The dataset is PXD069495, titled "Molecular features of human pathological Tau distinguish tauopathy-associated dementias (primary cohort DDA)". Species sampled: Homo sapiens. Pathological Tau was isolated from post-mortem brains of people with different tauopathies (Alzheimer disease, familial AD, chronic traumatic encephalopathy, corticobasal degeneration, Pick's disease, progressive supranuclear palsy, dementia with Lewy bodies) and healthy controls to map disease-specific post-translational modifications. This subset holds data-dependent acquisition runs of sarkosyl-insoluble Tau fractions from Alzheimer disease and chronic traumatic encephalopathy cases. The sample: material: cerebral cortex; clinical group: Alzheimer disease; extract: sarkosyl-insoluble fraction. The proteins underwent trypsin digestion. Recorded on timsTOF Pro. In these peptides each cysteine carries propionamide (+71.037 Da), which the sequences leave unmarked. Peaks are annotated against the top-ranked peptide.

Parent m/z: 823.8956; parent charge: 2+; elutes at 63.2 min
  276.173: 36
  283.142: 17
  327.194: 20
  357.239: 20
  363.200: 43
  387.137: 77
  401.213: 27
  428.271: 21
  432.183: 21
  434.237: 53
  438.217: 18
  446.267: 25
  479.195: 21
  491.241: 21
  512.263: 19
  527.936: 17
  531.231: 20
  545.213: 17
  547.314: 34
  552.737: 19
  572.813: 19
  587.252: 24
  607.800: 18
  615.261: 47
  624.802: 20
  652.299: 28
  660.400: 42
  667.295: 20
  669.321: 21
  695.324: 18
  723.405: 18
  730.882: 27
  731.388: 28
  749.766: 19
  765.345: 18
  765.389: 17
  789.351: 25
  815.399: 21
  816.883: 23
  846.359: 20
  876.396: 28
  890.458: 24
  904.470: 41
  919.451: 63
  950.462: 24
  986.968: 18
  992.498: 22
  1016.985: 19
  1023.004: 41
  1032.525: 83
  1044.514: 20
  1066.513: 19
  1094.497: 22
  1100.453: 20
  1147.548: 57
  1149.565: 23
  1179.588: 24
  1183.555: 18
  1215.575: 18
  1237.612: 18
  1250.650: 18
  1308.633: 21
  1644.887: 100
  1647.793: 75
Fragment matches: 1032.525 y9, 387.137 b3, 1147.548 y10, 434.237 y4, 363.200 y3, 660.400 y6, 904.470 y8, 547.314 y5, 1100.453 b9, 695.324 y12-H2O^2
Proposed sequence: (pyro)-QQM(ox)LDQDELLASTR
Match confidence: 0.99
Mods: cyclisation to pyroglutamate on the N-terminus and oxidation on M3
Monoisotopic mass: 1645.7618 Da
Precursor mass error: +9.0 ppm
Share of listed intensity explained: 25%
Backbone bonds with an ion: 8 of 13
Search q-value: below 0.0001
Protein: Kinesin heavy chain isoform 5C (KIF5C, O60282)
Neutral mass: 1645.777 Da
Stretches of unproven order: Q1-M3, D7-E8, S12-R14